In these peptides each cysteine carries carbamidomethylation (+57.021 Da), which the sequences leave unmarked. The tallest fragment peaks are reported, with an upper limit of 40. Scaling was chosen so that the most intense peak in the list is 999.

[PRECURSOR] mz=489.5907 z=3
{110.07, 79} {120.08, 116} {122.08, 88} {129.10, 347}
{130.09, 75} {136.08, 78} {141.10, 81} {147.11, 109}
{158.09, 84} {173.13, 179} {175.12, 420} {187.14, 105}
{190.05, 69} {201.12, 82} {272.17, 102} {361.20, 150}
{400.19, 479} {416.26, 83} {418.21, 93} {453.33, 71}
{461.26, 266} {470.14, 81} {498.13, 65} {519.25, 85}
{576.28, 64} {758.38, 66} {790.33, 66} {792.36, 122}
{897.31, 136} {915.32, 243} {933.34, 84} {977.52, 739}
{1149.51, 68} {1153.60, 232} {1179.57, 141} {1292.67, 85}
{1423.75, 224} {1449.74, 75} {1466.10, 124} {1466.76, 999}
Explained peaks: 175.12 is y1, 416.26 is y4, 1153.60 is y11, 1179.57 is b11, 158.09 is y1-NH3, 1466.76 is p
Interpretation: [Carbamyl]-NRPRPSGNEGAIR - 30%

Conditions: Species listed for the study: Chlamydomonas reinhardtii and Saccharomyces cerevisiae. Recorded for this sample: material: cell lysate; medium: full medium with 2% glucose; extract: GFP-Trap co-immunoprecipitation, on-bead tryptic digest. Digestion was done with trypsin. Spectrometer: Q Exactive HF. These are deconvoluted peaks, so an ion of higher charge, the precursor included, can appear at its 1+ m/z.